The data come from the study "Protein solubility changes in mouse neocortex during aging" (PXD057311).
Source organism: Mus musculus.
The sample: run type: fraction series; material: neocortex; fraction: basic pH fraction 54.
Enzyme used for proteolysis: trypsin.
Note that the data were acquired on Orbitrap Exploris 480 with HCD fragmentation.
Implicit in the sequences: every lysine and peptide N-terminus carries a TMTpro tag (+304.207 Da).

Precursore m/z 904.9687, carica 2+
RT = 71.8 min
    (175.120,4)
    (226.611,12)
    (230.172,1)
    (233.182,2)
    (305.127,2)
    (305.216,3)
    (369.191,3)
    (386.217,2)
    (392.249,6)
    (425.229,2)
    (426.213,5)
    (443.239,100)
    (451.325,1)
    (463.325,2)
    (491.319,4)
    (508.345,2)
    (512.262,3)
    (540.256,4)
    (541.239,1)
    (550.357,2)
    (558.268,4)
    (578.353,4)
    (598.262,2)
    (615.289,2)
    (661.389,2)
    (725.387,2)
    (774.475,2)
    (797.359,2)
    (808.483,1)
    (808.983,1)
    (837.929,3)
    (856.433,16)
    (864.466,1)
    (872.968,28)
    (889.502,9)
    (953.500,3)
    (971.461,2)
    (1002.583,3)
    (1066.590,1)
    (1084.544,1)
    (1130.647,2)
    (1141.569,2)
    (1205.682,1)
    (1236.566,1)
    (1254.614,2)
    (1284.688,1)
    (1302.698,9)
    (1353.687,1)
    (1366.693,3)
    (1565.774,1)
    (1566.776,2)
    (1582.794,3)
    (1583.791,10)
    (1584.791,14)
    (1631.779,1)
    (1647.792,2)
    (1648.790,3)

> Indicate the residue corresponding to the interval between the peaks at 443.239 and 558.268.
Measured gap 115.029 versus residue mass 115.027: a match to aspartate (D).

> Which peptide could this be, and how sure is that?
SVSM[+15.9949]LDLQGDGPGGR
Confidence: confident

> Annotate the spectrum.
- 175.120: y1
- 305.216: cleaved tag
- 369.191: y4-17
- 386.217: y4
- 392.249: b1
- 426.213: y5-17
- 443.239: y5
- 463.325: a2
- 491.319: b2
- 540.256: y6-18
- 541.239: y6-17
- 550.357: a3
- 558.268: y6
- 578.353: b3
- 598.262: y7-17
- 615.289: y7
- 661.389: b4-64
- 725.387: b4
- 774.475: b5-64
- 856.433: y9
- 872.968: p-64^2+
- 889.502: b6-64
- 953.500: b6
- 971.461: y10
- 1002.583: b7-64
- 1066.590: b7
- 1084.544: y11
- 1130.647: b8-64
- 1254.614: y13-64
- 1302.698: b10-64
- 1353.687: y14-64
- 1366.693: b10

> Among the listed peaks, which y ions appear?
y1, y4, y5, y6, y7, y9, y10 and y11.

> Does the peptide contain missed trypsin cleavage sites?
No missed cleavages.